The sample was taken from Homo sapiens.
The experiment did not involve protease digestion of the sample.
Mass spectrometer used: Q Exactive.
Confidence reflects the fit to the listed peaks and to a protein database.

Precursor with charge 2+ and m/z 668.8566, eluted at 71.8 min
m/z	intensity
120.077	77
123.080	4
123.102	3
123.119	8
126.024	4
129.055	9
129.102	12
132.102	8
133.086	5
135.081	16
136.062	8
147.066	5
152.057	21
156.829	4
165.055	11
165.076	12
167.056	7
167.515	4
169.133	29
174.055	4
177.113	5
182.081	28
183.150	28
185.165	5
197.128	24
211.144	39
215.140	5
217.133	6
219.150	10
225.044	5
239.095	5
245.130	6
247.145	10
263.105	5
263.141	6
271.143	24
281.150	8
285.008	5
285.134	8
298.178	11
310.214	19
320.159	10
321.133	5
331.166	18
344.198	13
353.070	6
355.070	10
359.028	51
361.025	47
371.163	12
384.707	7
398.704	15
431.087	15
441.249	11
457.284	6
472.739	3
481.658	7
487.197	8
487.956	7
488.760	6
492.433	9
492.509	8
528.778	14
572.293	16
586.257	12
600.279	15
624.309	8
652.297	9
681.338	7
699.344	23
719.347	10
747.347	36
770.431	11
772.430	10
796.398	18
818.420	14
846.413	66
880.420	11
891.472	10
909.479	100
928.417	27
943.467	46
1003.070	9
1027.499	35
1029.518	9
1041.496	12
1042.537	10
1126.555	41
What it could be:
- LPVFLDSHFVY 99%
Mods: none | Calculated monoisotopic mass: 1335.6863 Da | Error: +9.2 ppm | Bond coverage: 8 of 10 | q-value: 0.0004 | Source protein: M-phase phosphoprotein 8 (MPHOSPH8, Q99549) | Measured neutral mass: 1335.699 Da
Labelled peaks: 182.08 y1 | 183.15 a2 | 211.14 b2 | 263.14 y2-H2O | 281.15 y2 | 310.21 b3 | 344.20 PVF internal | 457.28 b4 | 487.20 DSHF internal | 528.78 b9 2+ | 652.30 y5 | 772.43 b7 | 880.42 y7 | 891.47 b8-H2O | 909.48 b8 | 1027.50 y8 | 1126.56 y9